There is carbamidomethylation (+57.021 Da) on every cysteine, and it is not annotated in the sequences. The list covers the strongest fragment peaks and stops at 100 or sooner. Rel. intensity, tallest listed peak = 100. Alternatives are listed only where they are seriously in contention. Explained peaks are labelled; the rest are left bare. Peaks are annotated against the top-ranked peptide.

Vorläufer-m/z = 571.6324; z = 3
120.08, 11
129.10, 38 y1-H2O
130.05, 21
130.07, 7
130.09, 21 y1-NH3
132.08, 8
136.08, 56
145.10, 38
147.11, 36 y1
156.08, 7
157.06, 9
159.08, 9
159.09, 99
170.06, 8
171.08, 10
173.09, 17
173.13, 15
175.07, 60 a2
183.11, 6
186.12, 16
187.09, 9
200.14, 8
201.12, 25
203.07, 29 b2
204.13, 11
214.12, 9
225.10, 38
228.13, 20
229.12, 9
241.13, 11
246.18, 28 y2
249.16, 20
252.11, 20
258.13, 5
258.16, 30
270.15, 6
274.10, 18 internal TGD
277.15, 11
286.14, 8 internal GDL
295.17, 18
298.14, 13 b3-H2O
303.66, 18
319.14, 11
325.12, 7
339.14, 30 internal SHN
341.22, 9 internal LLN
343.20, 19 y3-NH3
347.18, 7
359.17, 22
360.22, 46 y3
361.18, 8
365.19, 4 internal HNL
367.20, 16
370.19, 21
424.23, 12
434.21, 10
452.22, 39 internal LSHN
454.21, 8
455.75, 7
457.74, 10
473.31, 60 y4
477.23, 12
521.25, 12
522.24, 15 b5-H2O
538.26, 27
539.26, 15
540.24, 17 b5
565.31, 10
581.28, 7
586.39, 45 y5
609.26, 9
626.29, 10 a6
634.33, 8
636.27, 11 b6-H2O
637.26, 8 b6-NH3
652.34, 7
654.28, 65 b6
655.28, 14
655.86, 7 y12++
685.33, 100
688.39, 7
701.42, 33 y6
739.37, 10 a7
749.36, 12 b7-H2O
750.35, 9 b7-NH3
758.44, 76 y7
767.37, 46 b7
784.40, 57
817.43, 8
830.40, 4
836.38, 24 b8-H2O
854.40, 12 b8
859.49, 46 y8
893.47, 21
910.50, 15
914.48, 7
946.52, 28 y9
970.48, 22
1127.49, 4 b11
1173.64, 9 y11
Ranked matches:
  N[Deamidated]SLSHNLSTGDLLNVK | 0.99
Modified residues: deamidation on N1
Molecular formula: C72H121N21O27
Monoisotopic mass: 1711.8741 Da
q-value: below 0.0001
Measured neutral mass: 1711.875 Da
Residues whose order the peaks leave open: N1-S2, L3-S4

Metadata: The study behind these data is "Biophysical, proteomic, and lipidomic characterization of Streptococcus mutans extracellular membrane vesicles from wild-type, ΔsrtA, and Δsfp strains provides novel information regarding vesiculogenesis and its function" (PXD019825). Organism of origin: Streptococcus mutans serotype C. The sample: material: cytoplasmic membrane; medium: Terleckyj defined medium; genotype: wild type. Proteins were subjected to digestion with trypsin. Instrument | Q Exactive HF.